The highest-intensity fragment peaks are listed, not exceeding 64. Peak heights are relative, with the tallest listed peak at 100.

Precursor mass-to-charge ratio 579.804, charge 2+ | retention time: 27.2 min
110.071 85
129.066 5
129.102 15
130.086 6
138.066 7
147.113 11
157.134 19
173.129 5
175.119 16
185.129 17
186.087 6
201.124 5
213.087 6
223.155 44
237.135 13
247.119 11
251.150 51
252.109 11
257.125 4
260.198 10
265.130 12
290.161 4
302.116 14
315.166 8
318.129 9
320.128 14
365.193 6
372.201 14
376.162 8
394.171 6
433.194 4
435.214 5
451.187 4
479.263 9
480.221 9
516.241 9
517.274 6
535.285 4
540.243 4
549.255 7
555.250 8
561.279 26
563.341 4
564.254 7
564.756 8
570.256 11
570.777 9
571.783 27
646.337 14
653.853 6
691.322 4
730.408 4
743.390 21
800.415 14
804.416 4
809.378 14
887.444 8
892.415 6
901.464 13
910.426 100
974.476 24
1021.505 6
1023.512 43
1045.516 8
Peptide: LASSGPPSEVSK
How sure: 0.99
Modifications: none
Chemical formula: C49H83N13O19
Calculated mass: 1157.5928 Da
Share of listed intensity explained: 21%
Backbone bonds with an ion: 7 of 11
From protein: Tankyrase 1 binding protein 1 (Tnks1bp1, D3ZF26)
Residues: 252-263
Peak identities:
ion	m/z
y1-H2O	129.102
y1-NH3	130.086
y1	147.113
a2	157.134
b2	185.129
y6-NH3++	315.166
y7++	372.201
y9-H2O++	435.214
y6	646.337
y7	743.390
y8	800.415
y9	887.444
y10	974.476
y11	1045.516

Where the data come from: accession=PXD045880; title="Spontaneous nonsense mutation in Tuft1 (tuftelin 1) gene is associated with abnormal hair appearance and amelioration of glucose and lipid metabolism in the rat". Species of origin: Rattus norvegicus. The sample: strain: BXH6 recombinant inbred; material: liver; genotype: wild type. The proteins were cleaved with trypsin. Acquired on Orbitrap Exploris 480 with HCD.